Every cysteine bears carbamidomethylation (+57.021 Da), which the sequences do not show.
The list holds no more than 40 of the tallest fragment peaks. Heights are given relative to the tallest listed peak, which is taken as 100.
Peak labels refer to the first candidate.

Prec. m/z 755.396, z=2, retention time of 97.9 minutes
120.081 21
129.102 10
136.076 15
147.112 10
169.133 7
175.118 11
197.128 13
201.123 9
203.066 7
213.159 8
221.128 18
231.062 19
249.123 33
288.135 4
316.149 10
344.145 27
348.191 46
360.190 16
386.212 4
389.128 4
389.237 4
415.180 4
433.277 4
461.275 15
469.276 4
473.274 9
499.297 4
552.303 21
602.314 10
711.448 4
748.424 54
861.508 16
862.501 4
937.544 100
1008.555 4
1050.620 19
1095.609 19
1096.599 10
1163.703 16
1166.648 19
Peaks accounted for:
m/z 147.112: y1 +K
m/z 389.237: y3 +LE
m/z 552.303: y4 +Y
m/z 748.424: y6 +PV
m/z 861.508: y7 +L
m/z 1095.609: y9 +SF
m/z 1166.648: y10 +A
m/z 231.062: b2 +DD
m/z 344.145: b3 +I
m/z 415.180: b4 +A
m/z 129.102: y1-H2O
m/z 203.066: a2
m/z 316.149: a3
m/z 360.190: internal PVY
m/z 473.274: internal LPVY
m/z 602.314: internal PVYLE
m/z 120.081: imm(F)
m/z 136.076: imm(Y)
Top candidate: DDIASFLPVYLEK
Assignment confidence: 0.99
Mods: none
Theoretical neutral mass: 1508.7763 Da
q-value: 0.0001
Neutral mass: 1508.777 Da
Order taken from the database: S5-F6, P8-V9, L11-E12
Probably mixed in: TFVIIPELVLPNR, charge 2, m/z 755.95; its peaks: y1 175.118, b2 249.123, b3 348.191, y3 386.212, b4 461.275, y4 499.297, y6 711.448, y8 937.544

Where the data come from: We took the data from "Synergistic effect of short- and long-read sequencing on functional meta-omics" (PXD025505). Conditions of this sample: organism: human gut metagenome; material: feces; clinical group: healthy; extract: protein fraction from sequential DNA/RNA/protein extraction, in-gel tryptic digest. The protease here was trypsin. Acquisition was done on Q Exactive HF.